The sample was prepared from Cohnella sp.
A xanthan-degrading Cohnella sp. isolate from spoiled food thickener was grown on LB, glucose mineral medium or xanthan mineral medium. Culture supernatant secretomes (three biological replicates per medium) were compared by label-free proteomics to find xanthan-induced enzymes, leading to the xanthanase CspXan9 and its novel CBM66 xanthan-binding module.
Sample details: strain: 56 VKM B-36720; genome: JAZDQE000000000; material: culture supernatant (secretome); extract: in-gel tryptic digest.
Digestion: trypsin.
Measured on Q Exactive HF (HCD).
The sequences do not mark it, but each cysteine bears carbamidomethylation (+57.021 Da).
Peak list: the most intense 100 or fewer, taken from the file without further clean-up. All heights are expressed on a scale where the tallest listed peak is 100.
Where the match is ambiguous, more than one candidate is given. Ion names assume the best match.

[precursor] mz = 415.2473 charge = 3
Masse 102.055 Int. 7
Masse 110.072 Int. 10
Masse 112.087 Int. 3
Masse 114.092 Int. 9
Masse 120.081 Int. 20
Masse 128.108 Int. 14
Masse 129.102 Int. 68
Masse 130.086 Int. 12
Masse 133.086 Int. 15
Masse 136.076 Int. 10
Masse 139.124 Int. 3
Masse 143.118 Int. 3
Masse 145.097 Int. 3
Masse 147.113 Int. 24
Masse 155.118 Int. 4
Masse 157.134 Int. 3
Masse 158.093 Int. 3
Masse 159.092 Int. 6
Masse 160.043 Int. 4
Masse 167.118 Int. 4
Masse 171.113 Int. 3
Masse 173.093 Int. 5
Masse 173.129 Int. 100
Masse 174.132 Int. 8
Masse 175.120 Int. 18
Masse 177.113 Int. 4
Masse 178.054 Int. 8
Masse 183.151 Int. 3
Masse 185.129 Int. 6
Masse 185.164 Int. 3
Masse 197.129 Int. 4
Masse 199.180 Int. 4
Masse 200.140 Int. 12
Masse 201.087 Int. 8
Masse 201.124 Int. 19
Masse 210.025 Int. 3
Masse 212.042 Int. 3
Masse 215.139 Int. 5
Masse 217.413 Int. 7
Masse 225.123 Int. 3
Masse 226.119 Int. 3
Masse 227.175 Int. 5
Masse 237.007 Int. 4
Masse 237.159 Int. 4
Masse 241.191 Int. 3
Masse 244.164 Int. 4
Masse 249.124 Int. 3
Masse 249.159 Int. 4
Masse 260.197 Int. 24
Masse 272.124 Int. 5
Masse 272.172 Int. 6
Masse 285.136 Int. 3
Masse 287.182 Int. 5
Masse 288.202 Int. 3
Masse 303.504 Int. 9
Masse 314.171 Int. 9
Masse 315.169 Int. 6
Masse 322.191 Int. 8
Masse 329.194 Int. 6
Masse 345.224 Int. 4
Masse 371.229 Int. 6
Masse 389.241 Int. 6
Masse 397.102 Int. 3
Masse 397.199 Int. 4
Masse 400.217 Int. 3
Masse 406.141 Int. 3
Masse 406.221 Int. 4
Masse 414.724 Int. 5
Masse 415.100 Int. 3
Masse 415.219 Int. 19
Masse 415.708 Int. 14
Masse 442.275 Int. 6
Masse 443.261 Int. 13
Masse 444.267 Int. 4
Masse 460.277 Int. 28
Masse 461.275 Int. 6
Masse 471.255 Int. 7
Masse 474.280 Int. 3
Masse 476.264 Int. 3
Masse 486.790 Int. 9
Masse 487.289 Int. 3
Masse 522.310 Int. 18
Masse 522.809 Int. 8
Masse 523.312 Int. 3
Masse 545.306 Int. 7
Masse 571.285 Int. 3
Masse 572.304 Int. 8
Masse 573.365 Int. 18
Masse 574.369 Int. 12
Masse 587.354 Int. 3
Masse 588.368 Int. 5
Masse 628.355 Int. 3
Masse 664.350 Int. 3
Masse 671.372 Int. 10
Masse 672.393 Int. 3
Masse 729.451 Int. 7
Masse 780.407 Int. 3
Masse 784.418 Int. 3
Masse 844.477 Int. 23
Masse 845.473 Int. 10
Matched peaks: 102.055 is Imm-E; 129.102 is y1-H2O; 130.086 is y1-NH3; 147.113 is y1; 173.129 is a2; 174.132 is a2+i; 201.124 is b2; 244.164 is a3; 260.197 is y2; 272.124 is internal DGV; 287.182 is y5^2; 314.171 is internal LAE; 315.169 is internal AKD; 371.229 is y3-H2O; 389.241 is y3; 400.217 is internal KDGV; 460.277 is y4; 486.790 is y9^2; 487.289 is y9^2+i; 522.310 is y10^2; 522.809 is y10^2+i; 523.312 is y10^2+2i; 572.304 is b6; 573.365 is y5; 574.369 is y5+i; 671.372 is b7; 729.451 is y7; 844.477 is y8
Proposed peptides:
  SIAKDGVLAELK (99%)
Modified residues: none; Formula: C55H98N14O18; Monoisotopic mass: 1242.7184 Da; Error: +1.4 ppm; Explained intensity: 52%; Bond coverage: 10 of 11; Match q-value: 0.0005